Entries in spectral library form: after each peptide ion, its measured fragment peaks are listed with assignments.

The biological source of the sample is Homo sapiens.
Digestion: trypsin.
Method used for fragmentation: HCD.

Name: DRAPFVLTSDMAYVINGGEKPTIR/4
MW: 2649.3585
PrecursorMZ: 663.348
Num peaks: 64
101.071 117
102.056 104 E immonium
104.053 175 M immonium
110.072 97
120.081 278 F immonium
129.103 201
136.076 507 Y immonium
147.113 139
159.092 109
173.129 104
175.119 262 y1
187.144 102 int LT-CO
197.129 214 int LT-H2O
201.124 94
215.139 660 int LT
225.124 132
227.103 120
235.108 148 int AY
235.144 120 y4-NH3++
242.150 219
243.134 272
249.160 136
263.139 103 int YV
304.115 107 int TSD
334.177 163 int AYV
340.186 99
371.193 98
450.751 125 b8++
486.267 225 y9++
486.304 254 y4
539.618 96
542.811 288 y10++
570.801 115
587.294 508 b5
592.345 342 y11++
614.398 130 y5
653.864 526
658.368 203 a6
673.875 426 y12++
686.363 999 b6
689.379 231
709.393 333 y13++
753.901 233
771.451 125 a7
774.922 98 y14++
799.446 392 b7
808.925 107
809.417 183
817.460 99
832.430 119 y15++
854.448 367
857.485 252 y8
874.472 104
875.944 143 y16++
880.479 98
926.968 117
954.500 115 y9-NH3
967.536 168
971.529 483 y9
1050.583 165
1084.614 419 y10
1102.553 217 b10
1183.678 160 y11
1306.714 155
How sure: 0.99